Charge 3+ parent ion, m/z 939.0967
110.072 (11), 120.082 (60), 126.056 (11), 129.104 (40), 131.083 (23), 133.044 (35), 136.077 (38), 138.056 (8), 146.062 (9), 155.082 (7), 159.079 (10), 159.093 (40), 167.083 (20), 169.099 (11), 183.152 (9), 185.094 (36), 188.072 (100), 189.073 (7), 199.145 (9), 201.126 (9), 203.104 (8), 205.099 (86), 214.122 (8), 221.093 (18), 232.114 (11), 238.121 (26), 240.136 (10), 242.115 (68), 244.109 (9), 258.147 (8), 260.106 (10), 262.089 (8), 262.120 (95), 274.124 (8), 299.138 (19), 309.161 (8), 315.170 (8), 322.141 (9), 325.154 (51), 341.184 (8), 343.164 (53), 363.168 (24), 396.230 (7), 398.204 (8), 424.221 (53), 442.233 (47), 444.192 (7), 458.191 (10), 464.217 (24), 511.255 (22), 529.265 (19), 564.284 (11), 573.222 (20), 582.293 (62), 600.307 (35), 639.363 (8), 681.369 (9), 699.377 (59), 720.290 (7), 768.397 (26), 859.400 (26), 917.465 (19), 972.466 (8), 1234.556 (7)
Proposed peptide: [+26.0157]-SQTVSAVC[+57.0215]LPSASDDFAAGTTC[+57.0215]VTTGW (about even, 40%)
Precursor neutral mass: 2814.268 Da
Ion assignments:
120.082,F immonium
131.083,int(SA-CO)
133.044,C(cam) immonium
159.079,int(SA)
159.093,W immonium
167.083,int(PS-H2O)
185.094,int(PS)
201.126,int(TV)
203.104,int(TT)
205.099,y1
214.122,a2
232.114,int(VC[+57.0215]-CO)
240.136,int(VSA-H2O)
242.115,b2
244.109,y2-H2O
258.147,int(VSA)
260.106,int(VC[+57.0215])
262.089,int(TC[+57.0215])
262.120,y2
274.124,int(C[+57.0215]L)
315.170,a3
325.154,b3-H2O
343.164,b3
363.168,y3
424.221,b4-H2O
442.233,b4
458.191,int(PSASD)
464.217,y4
511.255,b5-H2O
529.265,b5
573.222,int(PSASDD)
582.293,b6-H2O
600.307,b6
699.377,b7
859.400,b8

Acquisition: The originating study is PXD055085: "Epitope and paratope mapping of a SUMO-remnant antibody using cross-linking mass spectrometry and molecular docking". Sample source (organism): Oryctolagus sp. 'Rabbit_OD'. The study characterises a rabbit SUMO-remnant antibody that enriches peptides carrying the NQTGG remnant. It uses de novo sequencing of the antibody after digestion with different proteases, and cross-linking of the antibody with NQTGG-containing peptides, to map the paratope and key residues in the complementarity-determining regions. Conditions of this sample: material: purified SUMO-remnant antibody; treatment: cross-linked with NQTGG peptide (DSS). The protein sample was treated with chymotrypsin for digestion.